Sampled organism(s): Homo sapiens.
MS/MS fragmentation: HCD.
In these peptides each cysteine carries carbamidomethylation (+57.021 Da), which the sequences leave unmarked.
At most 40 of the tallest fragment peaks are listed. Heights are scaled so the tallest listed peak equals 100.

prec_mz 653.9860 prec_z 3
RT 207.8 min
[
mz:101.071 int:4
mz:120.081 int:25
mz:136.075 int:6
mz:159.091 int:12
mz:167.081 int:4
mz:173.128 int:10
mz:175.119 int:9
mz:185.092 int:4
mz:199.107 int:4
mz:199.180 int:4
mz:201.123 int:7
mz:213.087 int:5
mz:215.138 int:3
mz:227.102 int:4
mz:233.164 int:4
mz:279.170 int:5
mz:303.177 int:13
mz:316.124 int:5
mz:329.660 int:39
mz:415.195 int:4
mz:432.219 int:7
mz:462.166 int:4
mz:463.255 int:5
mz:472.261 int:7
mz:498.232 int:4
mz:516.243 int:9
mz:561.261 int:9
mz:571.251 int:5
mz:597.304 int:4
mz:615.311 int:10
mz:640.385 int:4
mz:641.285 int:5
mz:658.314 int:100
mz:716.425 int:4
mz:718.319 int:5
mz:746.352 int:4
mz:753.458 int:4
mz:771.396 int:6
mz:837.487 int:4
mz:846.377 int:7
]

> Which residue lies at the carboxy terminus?
It is arginine (R).

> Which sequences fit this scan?
SLWEVMQSDLIPEEQR
Confidence: confident, 99%

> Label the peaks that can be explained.
175.119 = y1; 303.177 = y2; 432.219 = y3; 561.261 = y4; 658.314 = y5; 329.660 = y5²⁺; 771.396 = y6; 201.123 = b2; 516.243 = b4; 615.311 = b5; 746.352 = b6; 415.195 = y3-NH3; 641.285 = y5-NH3; 498.232 = b4-H2O; 597.304 = b5-H2O; 173.128 = a2; 199.107 = internal PE-CO; 227.102 = internal PE; 462.166 = internal MQSD; 101.071 = immonium Q; 159.091 = immonium W

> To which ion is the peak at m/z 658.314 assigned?
m/z 658.314 is due to y5, that is, the last 5 residues (PEEQR), charge 1+.